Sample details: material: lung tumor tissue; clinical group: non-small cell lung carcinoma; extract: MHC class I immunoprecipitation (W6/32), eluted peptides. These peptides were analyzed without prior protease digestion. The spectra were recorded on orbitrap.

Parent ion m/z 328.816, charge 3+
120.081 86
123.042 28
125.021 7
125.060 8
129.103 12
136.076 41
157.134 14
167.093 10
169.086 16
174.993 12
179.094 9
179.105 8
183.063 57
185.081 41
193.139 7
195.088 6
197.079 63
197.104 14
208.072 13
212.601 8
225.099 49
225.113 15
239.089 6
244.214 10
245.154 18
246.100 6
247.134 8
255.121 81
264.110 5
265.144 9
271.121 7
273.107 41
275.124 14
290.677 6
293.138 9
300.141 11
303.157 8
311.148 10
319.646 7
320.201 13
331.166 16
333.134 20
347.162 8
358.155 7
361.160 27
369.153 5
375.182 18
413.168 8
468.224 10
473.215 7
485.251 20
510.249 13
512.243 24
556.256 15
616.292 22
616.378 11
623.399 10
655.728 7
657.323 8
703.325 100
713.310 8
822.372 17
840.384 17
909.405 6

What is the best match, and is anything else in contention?
  GSHSMRYF | secure

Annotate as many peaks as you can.
485.251  y3 +RYF
616.292  y4 +M
703.325  y5 +S
840.384  y6 +H
369.153  b4
185.081  b4++
468.224  y3-NH3
822.372  y6-H2O
909.405  y7-H2O
264.110  b3-H2O
319.646  b6-H2O++
375.182  int SMR
512.243  int HSMR
120.081  imm. F
136.076  imm. Y

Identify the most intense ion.
The ion at m/z 703.325 is y5, corresponding to the last 5 residues (SMRYF), charge 1+.

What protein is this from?
HLA class I histocompatibility antigen, A alpha chain (HLA-A, P04439), residues 25 to 32 (other genes whose proteins hold it: 2).